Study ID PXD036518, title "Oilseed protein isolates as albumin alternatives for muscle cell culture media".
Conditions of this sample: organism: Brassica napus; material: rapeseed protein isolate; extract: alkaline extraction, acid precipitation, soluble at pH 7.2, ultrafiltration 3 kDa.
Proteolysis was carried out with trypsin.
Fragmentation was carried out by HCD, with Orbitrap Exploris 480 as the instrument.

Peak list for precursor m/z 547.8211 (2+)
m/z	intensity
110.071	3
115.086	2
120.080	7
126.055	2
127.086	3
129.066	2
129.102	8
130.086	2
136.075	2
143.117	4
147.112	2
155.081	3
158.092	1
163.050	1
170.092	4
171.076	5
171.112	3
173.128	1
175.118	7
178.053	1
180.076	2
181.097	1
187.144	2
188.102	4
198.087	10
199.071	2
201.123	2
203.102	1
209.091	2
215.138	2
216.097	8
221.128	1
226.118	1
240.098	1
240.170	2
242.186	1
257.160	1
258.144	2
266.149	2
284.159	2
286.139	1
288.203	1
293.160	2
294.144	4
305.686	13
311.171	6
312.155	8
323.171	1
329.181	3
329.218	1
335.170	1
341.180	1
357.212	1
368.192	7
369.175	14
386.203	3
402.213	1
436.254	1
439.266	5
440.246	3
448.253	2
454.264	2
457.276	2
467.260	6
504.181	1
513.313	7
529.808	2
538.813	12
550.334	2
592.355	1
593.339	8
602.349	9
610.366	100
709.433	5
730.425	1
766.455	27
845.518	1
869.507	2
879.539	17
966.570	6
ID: QSLGVPPQLR
ID confidence: confident
Chemical formula: C48H83N15O14
Calculated monoisotopic mass: 1093.6244 Da
Backbone bonds with an ion: 8 of 9
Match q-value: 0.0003
Observed mass: 1093.628 Da
Stretches of unproven order: P7-Q8
Ions assigned:
m/z 143.117: int LG-CO
m/z 158.092: y1-NH3
m/z 171.112: int LG
m/z 173.128: int SL-CO
m/z 175.118: y1
m/z 188.102: a2
m/z 198.087: b2-H2O
m/z 199.071: b2-NH3
m/z 201.123: int SL
m/z 216.097: b2
m/z 226.118: int PQ
m/z 258.144: int SLG
m/z 288.203: y2
m/z 305.686: y5 2+
m/z 311.171: b3-H2O
m/z 312.155: b3-NH3
m/z 323.171: int PPQ
m/z 329.181: b3
m/z 357.212: int SLGV
m/z 368.192: b4-H2O
m/z 369.175: b4-NH3
m/z 386.203: b4
m/z 436.254: int PPQL
m/z 467.260: b5-H2O
m/z 513.313: y4
m/z 538.813: prec-H2O 2+
m/z 593.339: y5-NH3
m/z 610.366: y5
m/z 709.433: y6
m/z 766.455: y7
m/z 879.539: y8
m/z 966.570: y9